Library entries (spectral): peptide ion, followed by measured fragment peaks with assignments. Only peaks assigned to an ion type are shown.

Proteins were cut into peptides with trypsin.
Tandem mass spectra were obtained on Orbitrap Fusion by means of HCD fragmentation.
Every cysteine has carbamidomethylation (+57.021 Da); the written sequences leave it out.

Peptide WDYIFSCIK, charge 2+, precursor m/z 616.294
Peak: 120.0805, Intensity: 40.7 "imm F"
Peak: 129.1020, Intensity: 29.6 "y1-H2O"
Peak: 136.0755, Intensity: 70.2 "imm Y"
Peak: 147.1125, Intensity: 17.7 "y1"
Peak: 159.0914, Intensity: 100.0 "imm W"
Peak: 302.1136, Intensity: 72.6 "b2"
Peak: 420.2275, Intensity: 15.8 "y3"
Peak: 465.1770, Intensity: 21.1 "b3"
Peak: 507.2606, Intensity: 35.7 "y4"
Peak: 654.3298, Intensity: 75.5 "y5"
Peak: 767.4147, Intensity: 42.4 "y6"
Peak: 930.4786, Intensity: 48.7 "y7"
Peak: 1045.5049, Intensity: 28.4 "y8"
Posterior probability: 99%

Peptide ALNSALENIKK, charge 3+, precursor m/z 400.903
Peak: 129.1022, Intensity: 32.8 "y1-H2O"
Peak: 130.0862, Intensity: 12.9 "y1-NH3"
Peak: 147.1126, Intensity: 20.0 "y1"
Peak: 157.1334, Intensity: 100.0 "a2"
Peak: 185.1282, Intensity: 20.6 "b2"
Peak: 255.1087, Intensity: 5.4 "int NSA-H2O"
Peak: 257.1971, Intensity: 3.3 "y2-H2O"
Peak: 273.1194, Intensity: 10.3 "int NSA"
Peak: 275.2076, Intensity: 13.6 "y2"
Peak: 357.1767, Intensity: 9.2 "int LEN"
Peak: 369.1782, Intensity: 2.9 "b4-NH3"
Peak: 372.7342, Intensity: 4.4 "y6 2+"
Peak: 386.2045, Intensity: 2.9 "b4"
Peak: 388.2914, Intensity: 3.0 "y3"
Peak: 428.2141, Intensity: 2.5 "int ALEN"
Peak: 451.7683, Intensity: 4.3 "y8 2+"
Peak: 452.2702, Intensity: 4.4 "y8 2+ M+1"
Peak: 470.2614, Intensity: 2.9 "int LENI"
Peak: 500.2803, Intensity: 4.1 "y9-NH3 2+"
Peak: 502.3345, Intensity: 6.8 "y4"
Peak: 553.2977, Intensity: 4.6 "b6-NH3"
Peak: 613.3656, Intensity: 4.6 "y5-H2O"
Peak: 631.3767, Intensity: 13.8 "y5"
Peak: 744.4603, Intensity: 15.7 "y6"
Peak: 815.4970, Intensity: 11.7 "y7"
Peak: 902.5271, Intensity: 4.4 "y8"
Peak: 903.5317, Intensity: 5.0 "y8 M+1"
Posterior probability: 99%

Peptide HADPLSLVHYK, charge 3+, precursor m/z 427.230
Peak: 129.1021, Intensity: 100.0 "y1-H2O"
Peak: 130.0862, Intensity: 10.7 "y1-NH3"
Peak: 136.0756, Intensity: 16.8 "imm Y"
Peak: 147.1125, Intensity: 17.7 "y1"
Peak: 209.1028, Intensity: 15.7 "b2"
Peak: 306.1192, Intensity: 41.5 "b3-H2O"
Peak: 310.1758, Intensity: 23.1 "y2"
Peak: 324.1297, Intensity: 62.1 "b3"
Peak: 421.1823, Intensity: 69.0 "b4"
Peak: 447.2343, Intensity: 30.3 "y3"
Peak: 534.2656, Intensity: 13.1 "b5"
Peak: 546.3024, Intensity: 19.1 "y4"
Peak: 603.2874, Intensity: 10.0 "b6-H2O"
Peak: 621.2977, Intensity: 6.3 "b6"
Peak: 659.3856, Intensity: 12.6 "y5"
Peak: 746.4177, Intensity: 33.0 "y6"
Posterior probability: 99%

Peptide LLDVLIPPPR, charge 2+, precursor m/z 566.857
Peak: 175.1186, Intensity: 17.0 "y1"
Peak: 199.1801, Intensity: 33.2 "a2"
Peak: 227.1749, Intensity: 21.0 "b2"
Peak: 272.1711, Intensity: 3.2 "y2"
Peak: 314.2072, Intensity: 3.4 "a3"
Peak: 326.2434, Intensity: 4.9 "int VLI"
Peak: 328.1859, Intensity: 16.2 "int LDV"
Peak: 342.2016, Intensity: 29.4 "b3"
Peak: 369.2238, Intensity: 3.0 "y3"
Peak: 413.2752, Intensity: 9.3 "a4"
Peak: 441.2698, Intensity: 24.1 "b4"
Peak: 466.2760, Intensity: 100.0 "y4"
Peak: 526.3580, Intensity: 7.0 "a5"
Peak: 554.3536, Intensity: 16.1 "b5"
Peak: 579.3597, Intensity: 21.3 "y5"
Peak: 692.4430, Intensity: 18.1 "y6"
Peak: 791.5091, Intensity: 3.7 "y7"
Peak: 906.5340, Intensity: 18.2 "y8"
Posterior probability: 99%